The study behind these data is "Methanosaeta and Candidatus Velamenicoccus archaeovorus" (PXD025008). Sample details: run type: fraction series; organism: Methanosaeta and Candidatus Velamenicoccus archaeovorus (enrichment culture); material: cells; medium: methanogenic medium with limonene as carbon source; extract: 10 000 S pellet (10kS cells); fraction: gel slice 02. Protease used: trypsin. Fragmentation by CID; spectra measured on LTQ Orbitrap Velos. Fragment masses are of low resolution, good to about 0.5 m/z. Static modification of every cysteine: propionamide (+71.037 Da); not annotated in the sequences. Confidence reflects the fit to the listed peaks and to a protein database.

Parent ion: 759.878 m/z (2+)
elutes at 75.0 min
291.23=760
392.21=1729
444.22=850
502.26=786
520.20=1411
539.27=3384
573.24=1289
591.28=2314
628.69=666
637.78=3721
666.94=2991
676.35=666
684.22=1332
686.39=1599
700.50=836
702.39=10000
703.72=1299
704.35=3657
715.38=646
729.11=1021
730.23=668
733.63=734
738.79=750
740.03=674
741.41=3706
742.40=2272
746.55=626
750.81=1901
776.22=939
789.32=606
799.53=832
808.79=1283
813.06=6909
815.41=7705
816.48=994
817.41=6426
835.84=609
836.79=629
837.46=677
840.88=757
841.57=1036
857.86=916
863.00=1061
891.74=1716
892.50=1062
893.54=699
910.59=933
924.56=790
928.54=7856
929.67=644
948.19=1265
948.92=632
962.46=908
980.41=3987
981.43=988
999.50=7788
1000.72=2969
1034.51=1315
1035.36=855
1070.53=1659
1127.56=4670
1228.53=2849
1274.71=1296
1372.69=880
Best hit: DEFGAALLYFTGSK (0.99)
Modifications: none | Elemental formula: C71H103N15O22 | Explained intensity: 64% | Order not shown by the fragments: D1-E2, F10-T11, G12-S13
Fragment assignments:
291.23=760 [y3]
392.21=1729 [y4 or b3]
444.22=850 [?]
502.26=786 [b5-H2O]
520.20=1411 [b5]
539.27=3384 [y5]
573.24=1289 [b6-H2O]
591.28=2314 [b6]
628.69=666 [?]
637.78=3721 [y12++]
666.94=2991 [?]
676.35=666 [a7]
684.22=1332 [?]
686.39=1599 [b7-H2O]
700.50=836 [?]
702.39=10000 [y6]
703.72=1299 [?]
704.35=3657 [b7]
715.38=646 [?]
729.11=1021 [?]
730.23=668 [?]
733.63=734 [?]
738.79=750 [?]
740.03=674 [?]
741.41=3706 [?]
742.40=2272 [?]
746.55=626 [?]
750.81=1901 [precursor-H2O++]
776.22=939 [?]
789.32=606 [a8]
799.53=832 [?]
808.79=1283 [?]
813.06=6909 [?]
815.41=7705 [y7]
816.48=994 [y7 isotope]
817.41=6426 [b8]
835.84=609 [?]
836.79=629 [?]
837.46=677 [?]
840.88=757 [?]
841.57=1036 [?]
857.86=916 [?]
863.00=1061 [?]
891.74=1716 [?]
892.50=1062 [?]
893.54=699 [?]
910.59=933 [y8-H2O]
924.56=790 [?]
928.54=7856 [y8]
929.67=644 [y8 isotope]
948.19=1265 [?]
948.92=632 [?]
962.46=908 [b9-H2O]
980.41=3987 [b9]
981.43=988 [b9 isotope]
999.50=7788 [y9]
1000.72=2969 [?]
1034.51=1315 [?]
1035.36=855 [?]
1070.53=1659 [y10]
1127.56=4670 [y11]
1228.53=2849 [b11]
1274.71=1296 [y12]
1372.69=880 [b13]